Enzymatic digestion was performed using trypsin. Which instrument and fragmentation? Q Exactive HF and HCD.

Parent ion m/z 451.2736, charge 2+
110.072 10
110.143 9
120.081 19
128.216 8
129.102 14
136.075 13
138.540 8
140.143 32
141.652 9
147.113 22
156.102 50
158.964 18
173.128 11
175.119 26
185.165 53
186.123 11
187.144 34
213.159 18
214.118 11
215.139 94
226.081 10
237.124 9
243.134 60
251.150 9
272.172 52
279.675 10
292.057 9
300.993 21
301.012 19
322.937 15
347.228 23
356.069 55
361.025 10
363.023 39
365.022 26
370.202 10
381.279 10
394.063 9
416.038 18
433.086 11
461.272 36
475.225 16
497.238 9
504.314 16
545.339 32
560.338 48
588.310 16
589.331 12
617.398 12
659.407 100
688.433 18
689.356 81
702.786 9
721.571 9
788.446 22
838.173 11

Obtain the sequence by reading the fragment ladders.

Precursor neutral mass is 900.533 Da (m/z 451.2736, charge state 2+).

y ladder, starting at 19.018 for water plus a proton, read from the C-terminus:
y1 147.113: +128.095 = K
y? 347.228: +200.115 = a gap that may be L/I + S, or T + V (this step gives no order)
y? 461.272: +114.044 = N
y? 560.338: +99.066 = V
y? 659.407: +99.069 = V
y? 788.446: +129.039 = E
Step from the final y ion to the whole peptide (MH+): 113.09 = L/I

So far the sequence reads LEVVN(200.115 Da)K, with masses in place of the unread parts. Leu and Ile weigh the same, so both are written L.

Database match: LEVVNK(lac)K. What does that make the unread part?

The gap of 200.115 is K(lac), calculated 200.116.
Its calculated mass is 900.528 Da, and the precursor gives 900.533.

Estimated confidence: 90%
Assigned peaks: 129.10 y1-H2O | 147.11 y1 | 215.14 a2 | 243.13 b2 | 347.23 y2 | 461.27 y3 | 560.34 y4 | 659.41 y5 | 788.45 y6